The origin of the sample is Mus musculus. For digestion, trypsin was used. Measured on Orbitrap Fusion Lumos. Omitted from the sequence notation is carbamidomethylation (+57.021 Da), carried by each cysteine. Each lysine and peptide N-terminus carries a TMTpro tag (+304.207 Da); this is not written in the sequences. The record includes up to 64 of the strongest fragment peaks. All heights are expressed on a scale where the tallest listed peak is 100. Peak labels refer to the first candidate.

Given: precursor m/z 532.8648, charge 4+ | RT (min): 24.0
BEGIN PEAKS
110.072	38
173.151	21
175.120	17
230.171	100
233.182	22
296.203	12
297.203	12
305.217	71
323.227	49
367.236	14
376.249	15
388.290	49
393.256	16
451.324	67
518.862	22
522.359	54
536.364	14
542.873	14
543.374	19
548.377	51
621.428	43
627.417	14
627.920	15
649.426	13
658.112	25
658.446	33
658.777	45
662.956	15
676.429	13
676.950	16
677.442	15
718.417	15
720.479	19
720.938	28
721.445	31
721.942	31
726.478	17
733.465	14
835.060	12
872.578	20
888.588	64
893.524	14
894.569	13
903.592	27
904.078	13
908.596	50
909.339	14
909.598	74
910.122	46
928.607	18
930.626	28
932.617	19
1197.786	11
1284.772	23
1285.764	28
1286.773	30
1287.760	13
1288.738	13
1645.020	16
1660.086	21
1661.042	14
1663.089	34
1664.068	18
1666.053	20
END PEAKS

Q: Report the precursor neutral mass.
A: (m/z − 1.00728) × 4 = 2127.430 Da.

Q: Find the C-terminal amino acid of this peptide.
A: It is lysine (K).

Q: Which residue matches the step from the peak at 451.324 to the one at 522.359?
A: The observed gap, 71.035, agrees with the residue mass of alanine (A), 71.037.

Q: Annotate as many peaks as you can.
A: 451.324 y1, 522.359 y2, 621.428 y3, 888.588 y6, 376.249 b1, 536.364 b7(3+), 305.217 tag ion

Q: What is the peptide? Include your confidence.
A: AKKPAVVAK 99%